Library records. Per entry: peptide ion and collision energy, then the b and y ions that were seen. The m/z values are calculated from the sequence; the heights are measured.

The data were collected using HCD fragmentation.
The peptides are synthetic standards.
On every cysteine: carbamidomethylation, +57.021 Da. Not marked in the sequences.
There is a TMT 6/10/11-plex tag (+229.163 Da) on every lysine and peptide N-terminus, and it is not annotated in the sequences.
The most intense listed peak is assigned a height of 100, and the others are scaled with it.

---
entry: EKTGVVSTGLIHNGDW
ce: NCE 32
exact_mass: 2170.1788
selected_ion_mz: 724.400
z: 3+
data:
- {mz: 205.097, intensity: 19, assignment: "y1"}
- {mz: 320.124, intensity: 4, assignment: "y2"}
- {mz: 358.739, intensity: 3, assignment: "b2(2+)"}
- {mz: 359.213, intensity: 1, assignment: "b1"}
- {mz: 409.263, intensity: 2, assignment: "b3(2+)"}
- {mz: 437.774, intensity: 4, assignment: "b4(2+)"}
- {mz: 487.308, intensity: 15, assignment: "b5(2+)"}
- {mz: 491.188, intensity: 4, assignment: "y4"}
- {mz: 536.842, intensity: 13, assignment: "b6(2+)"}
- {mz: 580.358, intensity: 8, assignment: "b7(2+)"}
- {mz: 628.247, intensity: 21, assignment: "y5"}
- {mz: 630.882, intensity: 6, assignment: "b8(2+)"}
- {mz: 659.393, intensity: 60, assignment: "b9(2+)"}
- {mz: 715.935, intensity: 100, assignment: "b10(2+)"}
- {mz: 741.331, intensity: 3, assignment: "y6"}
- {mz: 772.477, intensity: 42, assignment: "b11(2+)"}
- {mz: 841.006, intensity: 6, assignment: "b12(2+)"}
- {mz: 1430.862, intensity: 2, assignment: "b10"}

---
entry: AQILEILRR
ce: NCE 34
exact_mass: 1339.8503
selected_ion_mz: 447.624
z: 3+
data:
- {mz: 175.119, intensity: 71, assignment: "y1"}
- {mz: 279.198, intensity: 81, assignment: "y4(2+)"}
- {mz: 301.207, intensity: 10, assignment: "b1"}
- {mz: 343.719, intensity: 10, assignment: "y5(2+)"}
- {mz: 400.261, intensity: 10, assignment: "y6(2+)"}
- {mz: 429.266, intensity: 100, assignment: "b2"}
- {mz: 444.304, intensity: 10, assignment: "y3"}
- {mz: 456.803, intensity: 5, assignment: "y7(2+)"}
- {mz: 520.832, intensity: 10, assignment: "y8(2+)"}
- {mz: 542.350, intensity: 95, assignment: "b3"}
- {mz: 557.388, intensity: 10, assignment: "y4"}
- {mz: 583.877, intensity: 48, assignment: "b8(2+)"}
- {mz: 655.434, intensity: 24, assignment: "b4"}
- {mz: 686.431, intensity: 10, assignment: "y5"}
- {mz: 784.477, intensity: 43, assignment: "b5"}
- {mz: 799.515, intensity: 5, assignment: "y6"}
- {mz: 897.561, intensity: 5, assignment: "b6"}

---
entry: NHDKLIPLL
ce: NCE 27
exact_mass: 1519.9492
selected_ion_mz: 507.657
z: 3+
data:
- {mz: 132.102, intensity: 1, assignment: "y1"}
- {mz: 245.186, intensity: 3, assignment: "y2"}
- {mz: 342.239, intensity: 29, assignment: "y3"}
- {mz: 477.282, intensity: 3, assignment: "b4(2+)"}
- {mz: 533.824, intensity: 18, assignment: "b5(2+)"}
- {mz: 590.366, intensity: 100, assignment: "b6(2+)"}
- {mz: 596.299, intensity: 1, assignment: "b3"}
- {mz: 695.435, intensity: 6, assignment: "b8(2+)"}

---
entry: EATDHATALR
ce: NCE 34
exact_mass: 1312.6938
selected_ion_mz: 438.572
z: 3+
data:
- {mz: 175.119, intensity: 25, assignment: "y1"}
- {mz: 288.203, intensity: 3, assignment: "y2"}
- {mz: 334.696, intensity: 15, assignment: "y6(2+)"}
- {mz: 359.213, intensity: 5, assignment: "b1"}
- {mz: 359.240, intensity: 6, assignment: "y3"}
- {mz: 392.195, intensity: 35, assignment: "b5(2+)"}
- {mz: 427.714, intensity: 6, assignment: "b6(2+)"}
- {mz: 430.250, intensity: 9, assignment: "b2"}
- {mz: 460.288, intensity: 54, assignment: "y4"}
- {mz: 478.238, intensity: 6, assignment: "b7(2+)"}
- {mz: 513.756, intensity: 2, assignment: "b8(2+)"}
- {mz: 531.325, intensity: 59, assignment: "y5"}
- {mz: 570.298, intensity: 1, assignment: "b9(2+)"}
- {mz: 646.325, intensity: 100, assignment: "b4"}
- {mz: 668.384, intensity: 4, assignment: "y6"}
- {mz: 783.411, intensity: 2, assignment: "y7"}

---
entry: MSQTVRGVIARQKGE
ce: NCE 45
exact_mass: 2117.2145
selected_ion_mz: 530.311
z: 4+
data:
- {mz: 148.060, intensity: 22, assignment: "y1"}
- {mz: 205.082, intensity: 17, assignment: "y2"}
- {mz: 361.211, intensity: 45, assignment: "b1"}
- {mz: 423.753, intensity: 9, assignment: "y5(2+)"}
- {mz: 448.243, intensity: 59, assignment: "b2"}
- {mz: 459.272, intensity: 12, assignment: "y6(2+)"}
- {mz: 466.763, intensity: 18, assignment: "b6(2+)"}
- {mz: 476.948, intensity: 10, assignment: "b11(3+)"}
- {mz: 495.274, intensity: 32, assignment: "b7(2+)"}
- {mz: 514.981, intensity: 5, assignment: "y12(3+)"}
- {mz: 515.814, intensity: 33, assignment: "y7(2+)"}
- {mz: 544.808, intensity: 78, assignment: "b8(2+)"}
- {mz: 562.340, intensity: 45, assignment: "y3"}
- {mz: 565.348, intensity: 16, assignment: "y8(2+)"}
- {mz: 576.301, intensity: 85, assignment: "b3"}
- {mz: 586.678, intensity: 26, assignment: "y14(3+)"}
- {mz: 593.859, intensity: 100, assignment: "y9(2+)"}
- {mz: 601.350, intensity: 62, assignment: "b9(2+)"}
- {mz: 636.868, intensity: 30, assignment: "b10(2+)"}
- {mz: 677.349, intensity: 62, assignment: "b4"}
- {mz: 690.398, intensity: 29, assignment: "y4"}
- {mz: 714.919, intensity: 16, assignment: "b11(2+)"}
- {mz: 776.417, intensity: 11, assignment: "b5"}
- {mz: 778.948, intensity: 9, assignment: "b12(2+)"}

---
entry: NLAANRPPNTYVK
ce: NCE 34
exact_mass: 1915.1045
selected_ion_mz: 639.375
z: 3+
data:
- {mz: 238.176, intensity: 1, assignment: "y2(2+)"}
- {mz: 344.213, intensity: 53, assignment: "b1"}
- {mz: 376.276, intensity: 45, assignment: "y1"}
- {mz: 427.253, intensity: 2, assignment: "y5(2+)"}
- {mz: 435.261, intensity: 94, assignment: "b6(2+)"}
- {mz: 457.297, intensity: 38, assignment: "b2"}
- {mz: 475.344, intensity: 32, assignment: "y2"}
- {mz: 475.779, intensity: 12, assignment: "y6(2+)"}
- {mz: 483.788, intensity: 2, assignment: "b7(2+)"}
- {mz: 524.305, intensity: 100, assignment: "y7(2+)"}
- {mz: 528.334, intensity: 38, assignment: "b3"}
- {mz: 589.336, intensity: 8, assignment: "b9(2+)"}
- {mz: 599.371, intensity: 31, assignment: "b4"}
- {mz: 602.356, intensity: 5, assignment: "y8(2+)"}
- {mz: 638.407, intensity: 22, assignment: "y3"}
- {mz: 659.377, intensity: 8, assignment: "y9(2+)"}
- {mz: 694.896, intensity: 21, assignment: "y10(2+)"}
- {mz: 713.414, intensity: 17, assignment: "b5"}
- {mz: 721.391, intensity: 11, assignment: "b11(2+)"}
- {mz: 730.415, intensity: 59, assignment: "y11(2+)"}
- {mz: 739.455, intensity: 17, assignment: "y4"}
- {mz: 770.925, intensity: 11, assignment: "b12(2+)"}
- {mz: 786.957, intensity: 39, assignment: "y12(2+)"}
- {mz: 853.498, intensity: 22, assignment: "y5"}
- {mz: 869.515, intensity: 9, assignment: "b6"}
- {mz: 950.551, intensity: 15, assignment: "y6"}
- {mz: 1047.604, intensity: 38, assignment: "y7"}

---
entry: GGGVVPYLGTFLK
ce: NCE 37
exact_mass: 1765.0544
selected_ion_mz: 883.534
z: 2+
data:
- {mz: 287.192, intensity: 6, assignment: "b1"}
- {mz: 344.213, intensity: 5, assignment: "b2"}
- {mz: 376.276, intensity: 40, assignment: "y1"}
- {mz: 401.235, intensity: 22, assignment: "b3"}
- {mz: 489.360, intensity: 19, assignment: "y2"}
- {mz: 500.303, intensity: 100, assignment: "b4"}
- {mz: 584.352, intensity: 1, assignment: "y8(2+)"}
- {mz: 599.371, intensity: 87, assignment: "b5"}
- {mz: 636.428, intensity: 14, assignment: "y3"}
- {mz: 696.424, intensity: 2, assignment: "b6"}
- {mz: 737.476, intensity: 7, assignment: "y4"}
- {mz: 794.497, intensity: 21, assignment: "y5"}
- {mz: 859.488, intensity: 12, assignment: "b7"}
- {mz: 907.581, intensity: 10, assignment: "y6"}
- {mz: 972.572, intensity: 6, assignment: "b8"}
- {mz: 1029.593, intensity: 3, assignment: "b9"}
- {mz: 1070.645, intensity: 4, assignment: "y7"}
- {mz: 1130.641, intensity: 3, assignment: "b10"}
- {mz: 1167.698, intensity: 41, assignment: "y8"}
- {mz: 1266.766, intensity: 5, assignment: "y9"}
- {mz: 1277.709, intensity: 2, assignment: "b11"}
- {mz: 1390.793, intensity: 2, assignment: "b12"}

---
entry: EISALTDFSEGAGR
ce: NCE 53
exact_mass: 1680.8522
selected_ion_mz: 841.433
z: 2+
data:
- {mz: 175.119, intensity: 36, assignment: "y1"}
- {mz: 232.140, intensity: 9, assignment: "y2"}
- {mz: 303.178, intensity: 5, assignment: "y3"}
- {mz: 359.213, intensity: 100, assignment: "b1"}
- {mz: 360.199, intensity: 26, assignment: "y4"}
- {mz: 472.297, intensity: 24, assignment: "b2"}
- {mz: 489.242, intensity: 2, assignment: "y5"}
- {mz: 559.329, intensity: 34, assignment: "b3"}
- {mz: 576.274, intensity: 2, assignment: "y6"}
- {mz: 630.366, intensity: 23, assignment: "b4"}
- {mz: 723.342, intensity: 6, assignment: "y7"}
- {mz: 743.450, intensity: 5, assignment: "b5"}
- {mz: 844.498, intensity: 1, assignment: "b6"}
- {mz: 959.525, intensity: 3, assignment: "b7"}